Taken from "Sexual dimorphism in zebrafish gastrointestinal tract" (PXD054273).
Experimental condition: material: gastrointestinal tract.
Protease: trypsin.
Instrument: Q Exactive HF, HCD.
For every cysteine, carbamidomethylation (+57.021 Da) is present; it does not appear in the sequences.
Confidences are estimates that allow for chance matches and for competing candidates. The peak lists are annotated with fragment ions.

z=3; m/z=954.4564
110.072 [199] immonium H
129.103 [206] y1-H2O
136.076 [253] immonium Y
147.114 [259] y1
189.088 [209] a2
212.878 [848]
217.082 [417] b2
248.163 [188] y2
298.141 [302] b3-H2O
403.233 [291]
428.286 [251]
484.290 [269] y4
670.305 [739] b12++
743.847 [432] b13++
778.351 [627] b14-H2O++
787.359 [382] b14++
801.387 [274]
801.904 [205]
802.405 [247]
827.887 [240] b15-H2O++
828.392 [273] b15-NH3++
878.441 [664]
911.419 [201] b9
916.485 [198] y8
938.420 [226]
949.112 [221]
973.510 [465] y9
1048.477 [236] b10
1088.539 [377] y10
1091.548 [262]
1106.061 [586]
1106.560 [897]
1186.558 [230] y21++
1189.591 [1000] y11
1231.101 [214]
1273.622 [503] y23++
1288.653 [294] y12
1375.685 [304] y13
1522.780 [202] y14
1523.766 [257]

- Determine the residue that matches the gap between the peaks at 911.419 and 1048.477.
  The gap amounts to 137.058; the matching residue is histidine (H) at residue mass 137.059.

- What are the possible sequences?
  DTVSSGNHIHYQFSVTDGSLTMHVTK [secure]

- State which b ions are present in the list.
  b2, b9, b10, b12, b13 and b14.

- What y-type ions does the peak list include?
  y1, y2, y4, y8, y9, y10, y11, y12, y13, y14, y21 and y23.